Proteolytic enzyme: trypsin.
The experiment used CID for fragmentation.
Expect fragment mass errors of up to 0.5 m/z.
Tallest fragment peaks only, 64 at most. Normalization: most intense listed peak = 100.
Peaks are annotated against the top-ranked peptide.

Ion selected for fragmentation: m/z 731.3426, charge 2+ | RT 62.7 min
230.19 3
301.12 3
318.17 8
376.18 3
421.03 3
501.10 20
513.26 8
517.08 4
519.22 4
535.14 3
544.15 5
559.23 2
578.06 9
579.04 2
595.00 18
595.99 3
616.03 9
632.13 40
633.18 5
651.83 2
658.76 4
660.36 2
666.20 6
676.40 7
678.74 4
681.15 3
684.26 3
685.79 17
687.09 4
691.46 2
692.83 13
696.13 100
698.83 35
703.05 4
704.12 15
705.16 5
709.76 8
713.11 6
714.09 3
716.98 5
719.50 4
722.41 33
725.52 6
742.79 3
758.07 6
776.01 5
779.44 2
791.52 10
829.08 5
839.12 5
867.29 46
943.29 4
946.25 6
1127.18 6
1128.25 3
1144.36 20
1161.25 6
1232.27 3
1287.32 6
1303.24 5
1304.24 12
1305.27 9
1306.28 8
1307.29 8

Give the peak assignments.
y4: 595.00
y5 +Y: 758.07
y6 +A: 829.08
y7 +N: 943.29
y8 +W[Dioxidation]: 1161.25
b1 +[TMT6plex]-A: 301.12
b4 +W[Dioxidation]NA: 704.12
b5 +Y: 867.29
b7 +PY: 1127.18
b8 +C[Carbamidomethyl]: 1287.32
y4-17: 578.06
b2-18: 501.10
b3-17: 616.03
b4-17: 687.09
b6-18: 946.25
parent-18^2+: 722.41
y4-17 isotope: 579.04
y4 isotope: 595.99
b4 isotope: 705.16
b7 isotope: 1128.25

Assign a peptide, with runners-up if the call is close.
#1 [TMT6plex]-AW[Dioxidation]NAYPYC[Carbamidomethyl]R: 90%

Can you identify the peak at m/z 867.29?
The ion at m/z 867.29 is b5, corresponding to the first 5 residues (AWNAY), charge 1+.

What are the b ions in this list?
b1, b4, b5, b7 and b8.